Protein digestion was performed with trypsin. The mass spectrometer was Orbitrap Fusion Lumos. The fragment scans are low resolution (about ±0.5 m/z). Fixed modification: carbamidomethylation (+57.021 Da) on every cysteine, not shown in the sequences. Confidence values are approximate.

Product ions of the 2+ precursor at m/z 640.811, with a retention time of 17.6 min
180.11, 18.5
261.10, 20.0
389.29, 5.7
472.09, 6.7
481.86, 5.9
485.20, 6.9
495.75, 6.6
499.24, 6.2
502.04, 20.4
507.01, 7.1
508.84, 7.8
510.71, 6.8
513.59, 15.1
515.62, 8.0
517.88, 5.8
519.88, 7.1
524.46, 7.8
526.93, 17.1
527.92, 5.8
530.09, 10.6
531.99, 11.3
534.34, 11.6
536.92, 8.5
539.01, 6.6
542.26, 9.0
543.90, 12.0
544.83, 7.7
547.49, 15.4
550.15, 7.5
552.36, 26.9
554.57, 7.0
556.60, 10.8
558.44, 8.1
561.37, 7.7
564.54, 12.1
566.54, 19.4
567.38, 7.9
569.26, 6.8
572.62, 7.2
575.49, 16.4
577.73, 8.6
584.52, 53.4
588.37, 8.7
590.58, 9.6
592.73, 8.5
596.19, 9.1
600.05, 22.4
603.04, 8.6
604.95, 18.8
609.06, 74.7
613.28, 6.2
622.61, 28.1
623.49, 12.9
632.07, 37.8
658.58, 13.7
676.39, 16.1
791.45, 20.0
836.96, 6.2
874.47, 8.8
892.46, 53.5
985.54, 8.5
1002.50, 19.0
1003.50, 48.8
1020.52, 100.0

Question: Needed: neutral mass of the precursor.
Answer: Using (m/z − 1.00728) × 2, the mass is 1279.607 Da.

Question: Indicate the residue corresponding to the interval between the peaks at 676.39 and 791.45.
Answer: The peaks are 115.06 apart, matching aspartate (D) with residue mass 115.03.

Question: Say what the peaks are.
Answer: 676.39 y6+, 791.45 y7+ +D, 892.46 y8+ +T, 1020.52 y9+ +Q, 510.71 y9++, 584.52 y10++ +M(+15.99), 261.10 b2+ +LM(+15.99), 389.29 b3+ +Q, 874.47 y8-H2O+, 1002.50 y9-H2O+, 1003.50 y9-NH3+, 472.09 b4-H2O+, 632.07 parent-H2O++

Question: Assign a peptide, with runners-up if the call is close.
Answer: {"LM(+15.99)QTDENTGKK": "very strong"}

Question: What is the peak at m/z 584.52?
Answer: The peak at m/z 584.52 belongs to y10++, i.e. the last 10 residues (MQTDENTGKK), charge 2+.